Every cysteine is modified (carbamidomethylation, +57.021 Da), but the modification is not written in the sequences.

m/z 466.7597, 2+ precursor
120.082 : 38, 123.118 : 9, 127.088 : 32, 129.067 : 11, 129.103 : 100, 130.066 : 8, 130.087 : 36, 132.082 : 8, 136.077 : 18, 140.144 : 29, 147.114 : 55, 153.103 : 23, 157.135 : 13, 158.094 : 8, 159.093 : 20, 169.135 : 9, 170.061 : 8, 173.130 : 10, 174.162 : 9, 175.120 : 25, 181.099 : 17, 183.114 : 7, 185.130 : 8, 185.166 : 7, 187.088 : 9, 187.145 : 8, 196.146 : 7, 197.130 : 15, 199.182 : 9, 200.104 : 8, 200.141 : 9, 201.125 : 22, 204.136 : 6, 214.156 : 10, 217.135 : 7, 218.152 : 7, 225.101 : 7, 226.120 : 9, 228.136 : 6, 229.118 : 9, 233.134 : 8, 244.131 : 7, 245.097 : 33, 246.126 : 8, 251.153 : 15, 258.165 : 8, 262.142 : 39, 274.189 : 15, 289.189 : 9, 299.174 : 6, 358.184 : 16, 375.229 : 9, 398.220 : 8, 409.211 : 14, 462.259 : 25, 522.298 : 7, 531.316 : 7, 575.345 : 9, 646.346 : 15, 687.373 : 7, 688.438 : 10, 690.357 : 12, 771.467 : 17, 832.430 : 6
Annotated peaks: 129.103 is y1-H2O; 130.087 is y1-NH3; 147.114 is y1; 181.099 is b2-CH4SO; 244.131 is y2-H2O; 245.097 is b2; 262.142 is y2; 358.184 is b3; 375.229 is y3; 462.259 is y4; 575.345 is y5; 688.438 is y6; 771.467 is y7-CH4SO
Rank 1: PM(ox)LISLDK [probable]; alternatively P(ox)MLISLDK [unlikely]
These differ only in where the modification sits.
PTMs: oxidation on M2; Molecular formula: C41H73N9O13S; Error: -0.0 ppm; Explained intensity: 39%; Source protein: Cation-independent mannose-6-phosphate receptor (IGF2R, P11717); Protein positions: 1624-1631; Order taken from the database: P1-M2

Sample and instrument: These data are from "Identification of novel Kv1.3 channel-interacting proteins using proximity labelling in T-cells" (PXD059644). The analysed material came from Homo sapiens. Protein cleavage by trypsin. Acquisition instrument: Q Exactive. These are deconvoluted peaks, so an ion of higher charge, the precursor included, can appear at its 1+ m/z.